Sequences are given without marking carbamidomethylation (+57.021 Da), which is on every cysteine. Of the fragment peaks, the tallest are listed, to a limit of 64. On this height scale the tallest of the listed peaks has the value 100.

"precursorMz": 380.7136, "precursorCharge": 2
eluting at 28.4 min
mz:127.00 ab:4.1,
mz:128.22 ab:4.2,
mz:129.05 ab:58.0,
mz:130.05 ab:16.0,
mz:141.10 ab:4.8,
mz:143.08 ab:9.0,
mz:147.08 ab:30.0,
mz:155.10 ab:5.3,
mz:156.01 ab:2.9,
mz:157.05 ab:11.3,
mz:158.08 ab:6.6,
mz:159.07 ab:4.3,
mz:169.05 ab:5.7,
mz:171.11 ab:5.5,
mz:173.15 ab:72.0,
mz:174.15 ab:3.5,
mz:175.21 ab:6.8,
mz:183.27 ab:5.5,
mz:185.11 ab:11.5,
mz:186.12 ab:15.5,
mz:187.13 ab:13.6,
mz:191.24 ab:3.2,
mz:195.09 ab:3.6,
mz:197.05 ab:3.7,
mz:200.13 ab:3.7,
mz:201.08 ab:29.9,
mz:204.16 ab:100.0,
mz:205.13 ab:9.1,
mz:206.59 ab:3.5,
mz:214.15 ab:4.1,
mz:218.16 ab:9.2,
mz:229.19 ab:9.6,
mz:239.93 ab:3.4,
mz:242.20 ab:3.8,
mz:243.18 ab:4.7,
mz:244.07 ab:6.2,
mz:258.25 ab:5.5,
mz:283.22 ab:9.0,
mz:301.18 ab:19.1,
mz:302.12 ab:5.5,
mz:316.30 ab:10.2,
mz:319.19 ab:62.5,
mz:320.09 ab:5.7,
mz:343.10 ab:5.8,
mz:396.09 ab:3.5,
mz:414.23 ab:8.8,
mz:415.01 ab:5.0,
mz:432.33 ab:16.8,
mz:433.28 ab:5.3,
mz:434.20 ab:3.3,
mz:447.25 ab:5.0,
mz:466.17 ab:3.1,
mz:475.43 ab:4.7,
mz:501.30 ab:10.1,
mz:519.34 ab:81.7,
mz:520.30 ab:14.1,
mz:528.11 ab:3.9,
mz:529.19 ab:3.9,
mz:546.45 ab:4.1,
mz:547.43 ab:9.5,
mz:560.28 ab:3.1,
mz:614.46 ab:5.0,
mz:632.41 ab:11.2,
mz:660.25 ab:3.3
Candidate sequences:
#1 GAISLDGK - 0.99
Modified residues: none
Elemental formula: C32H57N9O12
Calculated monoisotopic mass: 759.4127 Da
Precursor mass error: -0.0 ppm
Intensity explained: 54%
Bond coverage: 6 of 7
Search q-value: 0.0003
Protein: Bifunctional protein FolD (folD, A0QSY5)
Species: Mycolicibacterium smegmatis
Neutral mass: 759.413 Da
Fragment assignments: 147.08 (y1 +K); 204.16 (y2 +G); 319.19 (y3 +D); 432.33 (y4 +L); 519.34 (y5 +S); 632.41 (y6 +I); 129.05 (b2 +GA); 242.20 (b3 +I); 186.12 (y2-H2O); 414.23 (y4-H2O); 501.30 (y5-H2O); 214.15 (a3); 301.18 (y3-H2O or a4); 433.28 (y4+i); 520.30 (y5+i)

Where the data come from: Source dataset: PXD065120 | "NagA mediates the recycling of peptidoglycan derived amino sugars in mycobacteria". The biological material was derived from Mycolicibacterium smegmatis. Conditions of this sample: material: whole cells; medium: Middlebrook 7H9; time: mid-exponential phase (OD600 0.8); genotype: nagA deletion mutant. The proteins had been digested by trypsin. Instrument used: Orbitrap Fusion. Fragment tolerance: 0.5 m/z.